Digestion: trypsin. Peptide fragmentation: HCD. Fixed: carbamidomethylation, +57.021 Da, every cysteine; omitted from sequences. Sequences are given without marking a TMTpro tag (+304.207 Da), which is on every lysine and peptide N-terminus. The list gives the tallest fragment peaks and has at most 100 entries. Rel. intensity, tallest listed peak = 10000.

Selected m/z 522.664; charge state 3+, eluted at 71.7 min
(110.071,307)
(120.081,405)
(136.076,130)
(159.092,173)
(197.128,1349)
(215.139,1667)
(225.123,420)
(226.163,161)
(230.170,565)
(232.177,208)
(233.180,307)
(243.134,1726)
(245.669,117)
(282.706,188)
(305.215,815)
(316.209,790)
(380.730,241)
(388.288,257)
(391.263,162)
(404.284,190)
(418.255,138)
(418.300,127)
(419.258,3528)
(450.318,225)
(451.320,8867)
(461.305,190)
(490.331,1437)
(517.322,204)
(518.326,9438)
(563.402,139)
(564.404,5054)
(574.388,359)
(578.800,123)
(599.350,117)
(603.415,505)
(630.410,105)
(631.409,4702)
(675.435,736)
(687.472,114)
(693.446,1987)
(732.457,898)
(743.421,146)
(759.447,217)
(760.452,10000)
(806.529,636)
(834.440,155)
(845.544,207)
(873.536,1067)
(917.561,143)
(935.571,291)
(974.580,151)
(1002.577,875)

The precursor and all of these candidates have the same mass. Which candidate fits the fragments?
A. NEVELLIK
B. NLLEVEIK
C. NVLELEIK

The peptide is NVLELEIK (C).

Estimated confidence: 0.99
Identified fragments: 215.14: int LE-CO | 225.12: int LE-H2O | 226.16: y1 2+ | 243.13: int LE | 282.71: y2 2+ | 305.22: tag ion | 391.26: a1 | 419.26: b1 | 451.32: y1 | 490.33: a2 | 518.33: b2 | 564.40: y2 | 603.42: a3 | 631.41: b3 | 675.44: y3-H2O | 693.45: y3 | 732.46: a4 | 743.42: b4-NH3 | 760.45: b4 | 806.53: y4 | 845.54: a5 | 873.54: b5 | 917.56: y5-H2O | 935.57: y5 | 974.58: a6 | 1002.58: b6